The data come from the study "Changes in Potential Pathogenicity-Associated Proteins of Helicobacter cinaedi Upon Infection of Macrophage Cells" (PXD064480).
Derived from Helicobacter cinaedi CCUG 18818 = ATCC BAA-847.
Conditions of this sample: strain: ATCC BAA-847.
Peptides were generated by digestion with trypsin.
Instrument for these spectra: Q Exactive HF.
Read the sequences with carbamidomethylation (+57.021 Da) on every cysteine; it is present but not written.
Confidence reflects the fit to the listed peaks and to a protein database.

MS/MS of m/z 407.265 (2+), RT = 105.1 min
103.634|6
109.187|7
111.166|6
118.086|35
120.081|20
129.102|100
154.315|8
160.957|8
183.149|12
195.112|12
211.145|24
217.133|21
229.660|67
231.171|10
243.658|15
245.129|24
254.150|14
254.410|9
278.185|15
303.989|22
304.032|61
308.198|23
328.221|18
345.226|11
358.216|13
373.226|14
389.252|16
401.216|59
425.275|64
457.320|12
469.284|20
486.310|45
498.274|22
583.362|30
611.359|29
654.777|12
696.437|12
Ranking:
  LKFPPLV - 0.95
PTMs: none
Theoretical neutral mass: 812.5160 Da
Bond coverage: 4 of 6
Stretches of unproven order: L1-F3
Peaks accounted for: 118.086 y_1, 120.081 imm. F, 231.171 y_2, 243.658 b_4++, 308.198 PPL internal, 328.221 y_3, 373.226 KFP internal, 389.252 b_3, 425.275 y_4, 469.284 b_4-NH3, 486.310 b_4, 583.362 b_5, 696.437 b_6